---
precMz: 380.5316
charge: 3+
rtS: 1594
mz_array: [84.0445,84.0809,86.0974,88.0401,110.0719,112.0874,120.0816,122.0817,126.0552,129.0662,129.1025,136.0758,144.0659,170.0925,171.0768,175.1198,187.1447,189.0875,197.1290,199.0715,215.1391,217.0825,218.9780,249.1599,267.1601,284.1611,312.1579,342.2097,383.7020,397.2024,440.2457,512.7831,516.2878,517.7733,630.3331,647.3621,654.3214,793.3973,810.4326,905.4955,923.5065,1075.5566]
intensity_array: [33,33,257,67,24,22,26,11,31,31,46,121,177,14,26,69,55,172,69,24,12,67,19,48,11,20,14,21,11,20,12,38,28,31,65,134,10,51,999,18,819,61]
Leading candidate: DTIYNTRTR - secure
Theoretical neutral mass: 1138.5731 Da
Precursor mass error: -0.1 ppm
Matched intensity: 82%
Bond coverage: 6 of 8
From protein: Elongation factor G, mitochondrial (GFM1, Q96RP9)
Protein positions: 382-390
Taxon: Homo sapiens
Measured neutral mass: 1138.573 Da
Fragment annotation:
- imm(L/I), 86.0974
- a1, 88.0401
- imm(R-NH3), 112.0874
- imm(Y), 136.0758
- y1, 175.1198
- int(TI-CO), 187.1447
- a2, 189.0875
- int(TI-H2O), 197.1290
- b2-H2O, 199.0715
- int(TI), 215.1391
- b2, 217.0825
- y4++, 267.1601
- b3-H2O, 312.1579
- y6-NH3++, 397.2024
- y8++, 512.7831
- y4-NH3, 516.2878
- y5-NH3, 630.3331
- y5, 647.3621
- y6-NH3, 793.3973
- y6, 810.4326
- y7-H2O, 905.4955
- y7, 923.5065

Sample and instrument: Derived from Homo sapiens. The sample: extract: MHC class I immunoprecipitated peptides. Peptides analyzed as is, no protease digest. Analysis was carried out on orbitrap.